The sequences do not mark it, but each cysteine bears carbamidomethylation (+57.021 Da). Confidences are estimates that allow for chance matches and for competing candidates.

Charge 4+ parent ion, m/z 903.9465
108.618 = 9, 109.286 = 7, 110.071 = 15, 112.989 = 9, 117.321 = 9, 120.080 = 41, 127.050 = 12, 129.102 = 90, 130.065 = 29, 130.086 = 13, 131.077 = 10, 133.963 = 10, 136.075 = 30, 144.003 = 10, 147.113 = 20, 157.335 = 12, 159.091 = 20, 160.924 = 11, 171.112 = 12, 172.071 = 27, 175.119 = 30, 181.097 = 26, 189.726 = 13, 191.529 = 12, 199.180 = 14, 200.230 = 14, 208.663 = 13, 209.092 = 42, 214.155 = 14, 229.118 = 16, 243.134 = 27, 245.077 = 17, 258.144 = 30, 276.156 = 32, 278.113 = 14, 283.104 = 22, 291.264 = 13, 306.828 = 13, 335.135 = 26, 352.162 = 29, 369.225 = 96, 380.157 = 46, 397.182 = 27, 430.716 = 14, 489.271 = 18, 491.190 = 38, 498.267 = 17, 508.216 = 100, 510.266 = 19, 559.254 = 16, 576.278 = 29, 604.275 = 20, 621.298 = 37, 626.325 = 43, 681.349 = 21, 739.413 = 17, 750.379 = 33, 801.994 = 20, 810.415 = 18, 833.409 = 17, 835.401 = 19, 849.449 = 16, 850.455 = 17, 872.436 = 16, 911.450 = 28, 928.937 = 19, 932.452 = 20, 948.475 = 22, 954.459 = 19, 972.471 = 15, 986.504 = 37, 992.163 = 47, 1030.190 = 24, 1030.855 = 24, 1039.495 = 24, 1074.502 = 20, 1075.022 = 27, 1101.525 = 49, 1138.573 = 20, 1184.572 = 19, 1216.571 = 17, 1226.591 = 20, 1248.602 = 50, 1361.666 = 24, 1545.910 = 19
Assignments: 147.113 y1 +K, 276.156 y2 +E, 489.271 y4 +NV, 750.379 y6 +NF, 849.449 y7 +V, 986.504 y8 +H, 1101.525 y9 +D, 1248.602 y10 +F, 1361.666 y11 +L, 681.349 y11^2, 1074.502 y19^2, 1138.573 y20^2 +K, 835.401 y22^3 +DL, 911.450 y24^3 +VE, 954.459 y25^3 +E, 992.163 y26^3 +L, 129.102 y1-H2O, 130.086 y1-NH3, 258.144 y2-H2O, 209.092 b2-H2O, 380.157 b4-H2O, 508.216 b5-H2O, 621.298 b6-H2O, 352.162 internal-DHV, 397.182 internal-PGNQ, 510.266 internal-PGNQI, 110.071 imm(H), 120.080 imm(F), 850.455 y7 13C
Call: EPGNQILEVEDLKAVDEDGTVLFDHVNFNVEK (prob. 90%)
Modifications: none
Theoretical neutral mass: 3611.7631 Da
Precursor mass error: -1.7 ppm
Residues the ladder does not order: E1-I6, V9-E10, D11-L12, A14-V21, N27-F28, N29-V30

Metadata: The sample material stems from Prevotella intermedia ATCC 25611 = DSM 20706. The sample: strain: ATCC 25611; medium: brain-heart infusion and tryptic soy broth with hemin, vitamin K and cysteine; time: 24 h growth. Enzyme used for proteolysis: trypsin. The data come from Orbitrap Fusion Lumos.